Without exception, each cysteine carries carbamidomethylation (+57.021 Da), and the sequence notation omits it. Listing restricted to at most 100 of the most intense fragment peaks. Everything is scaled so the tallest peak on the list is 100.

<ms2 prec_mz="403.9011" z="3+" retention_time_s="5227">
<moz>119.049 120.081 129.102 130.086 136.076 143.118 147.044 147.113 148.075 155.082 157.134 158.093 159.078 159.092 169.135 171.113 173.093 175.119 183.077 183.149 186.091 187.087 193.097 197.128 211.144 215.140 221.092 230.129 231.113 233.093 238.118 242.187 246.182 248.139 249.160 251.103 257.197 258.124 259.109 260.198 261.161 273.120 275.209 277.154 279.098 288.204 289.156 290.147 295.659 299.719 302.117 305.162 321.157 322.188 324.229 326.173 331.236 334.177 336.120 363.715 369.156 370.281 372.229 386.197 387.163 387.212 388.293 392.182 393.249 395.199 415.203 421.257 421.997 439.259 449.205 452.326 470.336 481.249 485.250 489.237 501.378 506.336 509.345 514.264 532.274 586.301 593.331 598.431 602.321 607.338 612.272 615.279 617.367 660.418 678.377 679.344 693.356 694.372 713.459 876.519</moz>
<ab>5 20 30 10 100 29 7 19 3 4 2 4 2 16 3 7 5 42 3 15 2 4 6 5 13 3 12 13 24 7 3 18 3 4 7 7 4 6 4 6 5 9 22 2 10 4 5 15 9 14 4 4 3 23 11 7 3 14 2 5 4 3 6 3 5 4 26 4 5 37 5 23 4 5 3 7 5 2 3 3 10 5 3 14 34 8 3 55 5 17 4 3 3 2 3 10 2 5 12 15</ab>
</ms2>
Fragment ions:
136.076	immonium Y
598.431	y5
129.102	y1-18
388.293	y3
275.209	y2
147.113	y1
876.519	y7
334.177	b3
299.719	y5^2
713.459	y6
221.092	b2
324.229	internal PIL
130.086	y1-17
501.378	y4
452.326	internal PILK
326.173	internal DPI
193.097	a2
439.259	internal DPIL
392.182	internal LYD
612.272	b5
257.197	y2-18
449.205	internal GLYD
489.237	internal LYDP
370.281	y3-18
Peptide: YGLYDPILKK (prob. 0.99)
Theoretical neutral mass: 1208.6805 Da | Error: +0.8 ppm | Share of listed intensity explained: 39% | Protein match: KASH (Klarsicht/ANC-1/Syne Homology) Domain Protein (kdp-1, Q95PZ1) | Position in protein: 72-81 | Organism: Caenorhabditis elegans | Order not fixed by the main ion series: Y1-G2

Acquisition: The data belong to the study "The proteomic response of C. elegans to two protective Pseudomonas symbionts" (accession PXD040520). The sample material stems from Caenorhabditis elegans. Conditions of this sample: material: whole body; genotype: wild type; treatment: Escherichia coli OP50 (control); time: 12 h post L4 (young adult); medium: peptone-free medium plates. Proteins were digested with trypsin. Instrument and fragmentation method: Orbitrap Fusion Lumos, HCD.